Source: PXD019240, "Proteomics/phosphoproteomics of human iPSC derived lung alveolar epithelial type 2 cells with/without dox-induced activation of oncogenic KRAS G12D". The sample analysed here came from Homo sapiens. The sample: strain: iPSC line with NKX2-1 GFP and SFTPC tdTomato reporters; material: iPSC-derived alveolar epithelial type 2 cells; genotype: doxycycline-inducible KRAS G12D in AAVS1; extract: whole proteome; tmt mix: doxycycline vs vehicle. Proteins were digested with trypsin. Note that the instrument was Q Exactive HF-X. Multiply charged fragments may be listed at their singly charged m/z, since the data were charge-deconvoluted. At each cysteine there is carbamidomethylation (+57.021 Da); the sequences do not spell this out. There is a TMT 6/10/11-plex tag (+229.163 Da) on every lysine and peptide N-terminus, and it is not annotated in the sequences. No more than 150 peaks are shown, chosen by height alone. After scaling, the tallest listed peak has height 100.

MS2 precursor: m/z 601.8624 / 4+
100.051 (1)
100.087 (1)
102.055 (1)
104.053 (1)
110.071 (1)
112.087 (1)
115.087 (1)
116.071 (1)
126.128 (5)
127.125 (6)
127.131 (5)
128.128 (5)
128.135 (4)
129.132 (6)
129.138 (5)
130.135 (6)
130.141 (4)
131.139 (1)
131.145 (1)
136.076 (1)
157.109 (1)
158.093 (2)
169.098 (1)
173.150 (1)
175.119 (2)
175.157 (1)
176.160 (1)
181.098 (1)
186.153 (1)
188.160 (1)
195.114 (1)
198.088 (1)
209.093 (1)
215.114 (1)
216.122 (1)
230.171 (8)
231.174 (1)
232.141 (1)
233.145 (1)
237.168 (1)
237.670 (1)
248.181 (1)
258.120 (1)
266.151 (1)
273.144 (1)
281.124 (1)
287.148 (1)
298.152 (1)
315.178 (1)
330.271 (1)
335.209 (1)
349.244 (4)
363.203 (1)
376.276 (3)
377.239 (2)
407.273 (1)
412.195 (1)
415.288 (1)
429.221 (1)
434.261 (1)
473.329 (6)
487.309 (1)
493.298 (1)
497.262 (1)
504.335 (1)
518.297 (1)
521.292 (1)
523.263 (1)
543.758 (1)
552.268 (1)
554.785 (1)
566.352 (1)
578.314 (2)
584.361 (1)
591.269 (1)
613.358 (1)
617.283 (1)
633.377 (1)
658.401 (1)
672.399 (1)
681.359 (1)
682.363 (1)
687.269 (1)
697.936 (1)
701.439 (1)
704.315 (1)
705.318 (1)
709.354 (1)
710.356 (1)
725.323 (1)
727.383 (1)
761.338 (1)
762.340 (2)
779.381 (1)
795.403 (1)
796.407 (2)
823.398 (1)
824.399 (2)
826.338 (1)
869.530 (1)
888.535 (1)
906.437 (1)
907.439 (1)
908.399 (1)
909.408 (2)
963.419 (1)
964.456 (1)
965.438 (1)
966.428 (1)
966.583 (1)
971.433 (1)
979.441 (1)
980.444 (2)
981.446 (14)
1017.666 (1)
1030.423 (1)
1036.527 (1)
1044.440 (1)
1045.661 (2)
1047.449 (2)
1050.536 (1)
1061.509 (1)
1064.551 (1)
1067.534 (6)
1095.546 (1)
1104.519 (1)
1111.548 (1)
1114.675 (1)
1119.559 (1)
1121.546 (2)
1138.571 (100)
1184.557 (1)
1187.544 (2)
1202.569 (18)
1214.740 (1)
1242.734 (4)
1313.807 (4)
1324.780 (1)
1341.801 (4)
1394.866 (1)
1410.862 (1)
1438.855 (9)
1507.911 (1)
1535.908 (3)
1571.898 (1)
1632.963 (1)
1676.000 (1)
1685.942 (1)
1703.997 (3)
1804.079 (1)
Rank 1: RQNKEQVPPPAVEPK (90%)
Modified residues: only the fixed ones | Molecular formula: C99[13C]12H185N26[15N]3O29 | Theoretical neutral mass: 2403.4207 Da | Error: -0.1 ppm | Explained intensity: 31% | Backbone bonds with an ion: 9 of 14 | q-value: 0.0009 | From protein: Transmembrane protein 214 (TMEM214, Q6NUQ4) | Taxon: Homo sapiens
Peak labels: 102.055 immonium E, 112.087 immonium R-NH3, 126.128 reporter, 127.125 reporter, 127.131 reporter, 128.128 reporter, 128.135 reporter, 129.132 reporter, 129.138 reporter, 130.135 reporter, 130.141 reporter, 131.139 reporter, 131.145 reporter, 230.171 tag ion, 231.174 tag ion isotope, 237.168 y2++, 237.670 y2++ isotope, 376.276 y1+, 473.329 y2+, 584.361 y3-H2O+, 613.358 b6-NH3++, 701.439 y4+, 869.530 y6+, 966.583 y7+, 1114.675 b5+, 1214.740 a6+, 1242.734 b6+, 1313.807 a7+, 1324.780 b7-NH3+, 1341.801 b7+, 1410.862 a8+, 1438.855 b8+, 1507.911 a9+, 1535.908 b9+, 1632.963 b10+, 1676.000 a11+, 1703.997 b11+